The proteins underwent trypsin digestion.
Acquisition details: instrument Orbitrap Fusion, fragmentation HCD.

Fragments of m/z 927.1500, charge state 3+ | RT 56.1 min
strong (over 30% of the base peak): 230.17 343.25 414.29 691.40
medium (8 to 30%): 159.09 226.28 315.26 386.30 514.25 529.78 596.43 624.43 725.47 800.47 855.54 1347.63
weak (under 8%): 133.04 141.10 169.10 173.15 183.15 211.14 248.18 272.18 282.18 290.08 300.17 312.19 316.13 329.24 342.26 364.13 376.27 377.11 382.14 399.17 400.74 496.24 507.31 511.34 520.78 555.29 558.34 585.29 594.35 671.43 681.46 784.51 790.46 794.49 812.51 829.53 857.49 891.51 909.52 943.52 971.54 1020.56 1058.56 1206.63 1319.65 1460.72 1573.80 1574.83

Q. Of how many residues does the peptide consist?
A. It contains 20 residues.

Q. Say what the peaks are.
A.
376.27: y1+
507.31: y2+
594.35: y3+
691.40: y4+
790.46: y5+
891.51: y6+
1020.56: y7+
1206.63: y8+
329.24: b1+
558.34: b3+
671.43: b4+
800.47: b5+
857.49: b6+
971.54: b7+
1058.56: b8+
1347.63: b10+
1460.72: b11+
1573.80: b12+
316.13: PSM internal
377.11: SC[+57.0215]E internal
133.04: Imm-C(cam)
159.09: Imm-W
230.17: whole tag

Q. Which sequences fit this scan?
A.
* [+229.1629]-VTQLEGNSC[+57.0215]EILWETVPSMK[+229.1629] - confident, 99%

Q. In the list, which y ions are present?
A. y1, y2, y3, y4, y5, y6, y7 and y8.

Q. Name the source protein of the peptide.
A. Fibronectin type III domain-containing protein 3B (FNDC3B, Q53EP0), residues 1062 to 1081.